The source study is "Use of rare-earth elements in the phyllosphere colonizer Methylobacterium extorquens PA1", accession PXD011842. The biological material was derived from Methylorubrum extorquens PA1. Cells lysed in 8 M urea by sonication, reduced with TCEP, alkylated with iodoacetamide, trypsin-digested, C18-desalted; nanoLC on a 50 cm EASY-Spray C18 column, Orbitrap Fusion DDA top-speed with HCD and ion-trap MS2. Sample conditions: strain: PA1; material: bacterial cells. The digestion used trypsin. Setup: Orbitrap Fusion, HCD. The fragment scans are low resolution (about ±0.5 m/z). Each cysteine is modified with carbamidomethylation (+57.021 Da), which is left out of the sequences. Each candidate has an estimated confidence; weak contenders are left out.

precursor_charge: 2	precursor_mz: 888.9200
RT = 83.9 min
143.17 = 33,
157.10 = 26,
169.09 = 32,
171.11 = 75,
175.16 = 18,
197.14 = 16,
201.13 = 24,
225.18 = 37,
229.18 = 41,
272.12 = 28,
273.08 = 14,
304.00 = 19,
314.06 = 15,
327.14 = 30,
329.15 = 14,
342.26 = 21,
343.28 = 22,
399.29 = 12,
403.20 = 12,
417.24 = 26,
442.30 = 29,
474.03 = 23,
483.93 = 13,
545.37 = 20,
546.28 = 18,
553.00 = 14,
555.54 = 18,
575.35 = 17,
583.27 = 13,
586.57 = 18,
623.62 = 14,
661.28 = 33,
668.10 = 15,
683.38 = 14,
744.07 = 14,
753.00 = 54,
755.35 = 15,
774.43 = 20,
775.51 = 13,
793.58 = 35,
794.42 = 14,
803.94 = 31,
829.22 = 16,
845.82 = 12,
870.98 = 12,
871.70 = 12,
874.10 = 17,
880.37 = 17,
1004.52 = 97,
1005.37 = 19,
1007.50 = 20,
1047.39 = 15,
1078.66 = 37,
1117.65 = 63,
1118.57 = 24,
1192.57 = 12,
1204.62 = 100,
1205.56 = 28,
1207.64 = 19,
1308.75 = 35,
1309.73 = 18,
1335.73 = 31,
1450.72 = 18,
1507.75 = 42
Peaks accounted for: 175.16 = y1, 304.00 = y2, 417.24 = y3, 661.28 = y5, 774.43 = y6, 1004.52 = y8, 1117.65 = y9, 1204.62 = y10, 1335.73 = y11, 1450.72 = y12, 1507.75 = y13, 803.94 = y14^2+, 171.11 = b2, 327.14 = b4, 442.30 = b5, 157.10 = y1-H2O, 399.29 = y3-H2O, 755.35 = b8-H2O, 143.17 = a2, 545.37 = a6, 775.51 = y6 M+1, 1005.37 = y8 M+1, 1118.57 = y9 M+1, 1205.56 = y10 M+1
Match: VAVGDMSLDDLDELER
Confidence in the match: 99%
Formula: C73H121N19O30S | Mass error: +0.4 ppm | Share of listed intensity explained: 50% | Bonds covered: 12 of 15 | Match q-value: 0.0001 | Residues the ladder does not order: V1-A2, D12-E13